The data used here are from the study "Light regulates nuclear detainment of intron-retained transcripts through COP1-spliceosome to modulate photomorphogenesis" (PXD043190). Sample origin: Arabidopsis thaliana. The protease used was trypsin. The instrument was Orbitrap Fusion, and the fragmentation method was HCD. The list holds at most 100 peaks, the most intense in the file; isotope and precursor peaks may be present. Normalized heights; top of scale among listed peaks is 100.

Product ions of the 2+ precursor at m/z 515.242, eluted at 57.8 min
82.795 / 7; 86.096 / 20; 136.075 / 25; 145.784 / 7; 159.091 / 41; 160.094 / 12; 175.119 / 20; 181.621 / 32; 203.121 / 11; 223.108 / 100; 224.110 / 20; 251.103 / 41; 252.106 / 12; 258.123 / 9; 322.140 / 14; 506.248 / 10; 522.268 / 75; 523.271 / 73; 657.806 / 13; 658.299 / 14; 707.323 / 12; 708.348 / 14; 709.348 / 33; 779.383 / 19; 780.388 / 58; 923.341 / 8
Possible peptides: {"SYAWPSYR": 0.98}
Formula: C49H64N12O13
Theoretical neutral mass: 1028.4716 Da
Matched intensity: 57%
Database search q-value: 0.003
Specificity: one end was not made by the enzyme
Order not shown by the fragments: S1-Y2, P5-Y7
Labelled peaks: 136.08 Imm-Y, 159.09 Imm-W, 160.09 Imm-W 13C, 175.12 y_1, 223.11 a_2, 224.11 a_2 13C, 251.10 b_2, 252.11 b_2 13C, 258.12 internal AW, 322.14 b_3, 522.27 y_4, 708.35 y_5, 779.38 y_6